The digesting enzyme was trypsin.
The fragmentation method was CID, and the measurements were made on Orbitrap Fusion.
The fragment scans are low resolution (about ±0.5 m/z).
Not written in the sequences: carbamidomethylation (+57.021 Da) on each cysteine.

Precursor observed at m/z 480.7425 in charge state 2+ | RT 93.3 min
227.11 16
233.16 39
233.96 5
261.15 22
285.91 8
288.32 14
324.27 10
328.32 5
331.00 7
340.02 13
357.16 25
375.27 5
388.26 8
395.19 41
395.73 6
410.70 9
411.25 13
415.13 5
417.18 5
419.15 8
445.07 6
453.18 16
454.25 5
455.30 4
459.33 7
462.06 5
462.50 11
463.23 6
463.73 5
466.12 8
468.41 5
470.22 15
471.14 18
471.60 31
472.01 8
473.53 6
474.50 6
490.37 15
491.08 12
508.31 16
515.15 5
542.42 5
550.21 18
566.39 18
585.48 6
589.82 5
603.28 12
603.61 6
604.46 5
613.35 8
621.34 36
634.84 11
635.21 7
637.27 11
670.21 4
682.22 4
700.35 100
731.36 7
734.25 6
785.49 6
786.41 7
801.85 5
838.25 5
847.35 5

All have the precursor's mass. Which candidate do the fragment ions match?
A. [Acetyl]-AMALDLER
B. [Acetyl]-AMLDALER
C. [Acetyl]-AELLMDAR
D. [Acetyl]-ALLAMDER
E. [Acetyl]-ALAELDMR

The answer is D, [Acetyl]-ALLAMDER.

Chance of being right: 99%
Marked peaks: b2 = 227.11, b4 = 411.25, y3 = 419.15, parent-H2O^2 = 471.60, b5 = 542.42, y4 = 550.21, y5-H2O = 603.28, y5 = 621.34, y6 = 734.25, b7 = 786.41, y7 = 847.35